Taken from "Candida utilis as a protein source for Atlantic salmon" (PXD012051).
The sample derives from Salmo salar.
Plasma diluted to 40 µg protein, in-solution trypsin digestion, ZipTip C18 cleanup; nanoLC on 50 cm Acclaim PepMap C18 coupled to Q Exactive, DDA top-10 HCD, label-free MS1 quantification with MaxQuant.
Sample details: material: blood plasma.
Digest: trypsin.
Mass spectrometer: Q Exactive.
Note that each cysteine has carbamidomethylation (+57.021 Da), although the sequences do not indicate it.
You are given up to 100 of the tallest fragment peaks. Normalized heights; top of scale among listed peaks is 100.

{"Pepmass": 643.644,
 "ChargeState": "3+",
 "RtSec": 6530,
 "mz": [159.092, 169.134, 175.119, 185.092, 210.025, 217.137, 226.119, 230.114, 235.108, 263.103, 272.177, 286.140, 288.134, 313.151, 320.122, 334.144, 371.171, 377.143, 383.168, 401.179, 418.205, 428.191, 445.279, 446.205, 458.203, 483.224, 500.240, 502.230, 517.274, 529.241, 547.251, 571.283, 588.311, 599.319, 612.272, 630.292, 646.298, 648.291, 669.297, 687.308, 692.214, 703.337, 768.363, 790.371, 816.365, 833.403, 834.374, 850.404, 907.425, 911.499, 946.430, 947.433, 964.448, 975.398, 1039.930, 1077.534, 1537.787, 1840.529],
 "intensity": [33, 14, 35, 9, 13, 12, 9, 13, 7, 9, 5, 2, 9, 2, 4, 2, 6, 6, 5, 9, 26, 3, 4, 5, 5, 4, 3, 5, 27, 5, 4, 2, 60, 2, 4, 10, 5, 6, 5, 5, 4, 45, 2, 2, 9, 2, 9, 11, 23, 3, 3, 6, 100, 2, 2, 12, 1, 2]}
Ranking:
- TGAFSTTWIGGFDAVQDR [0.99]
Modified residues: none
Formula: C86H125N23O28
Calculated monoisotopic mass: 1927.9064 Da
Explained intensity: 72%
Bond coverage: 10 of 17
Protein match: Lactose-binding lectin l-2 (AJL2, Q800Z5)
Position in protein: 93-110
Organism: Salmo salar
Neutral mass: 1927.910 Da
Order not shown by the fragments: T1-A3, F4-W8, Q16-D17
Interpreted peaks: {"immonium W": 159.092, "y1": 175.119, "b3": 230.114, "FS internal": 235.108, "FD internal": 263.103, "DAV internal": 286.140, "TW internal": 288.134, "GFD internal": 320.122, "GGFD internal": 377.143, "y3-NH3": 401.179, "y3": 418.205, "b5-H2O": 446.205, "y4": 517.274, "b6-H2O": 547.251, "y5-NH3": 571.283, "y5": 588.311, "y6": 703.337, "y14-NH3(2+)": 768.363, "b8-H2O": 834.374, "y7": 850.404, "y8": 907.425, "y9-H2O": 946.430, "y9": 964.448, "y10": 1077.534}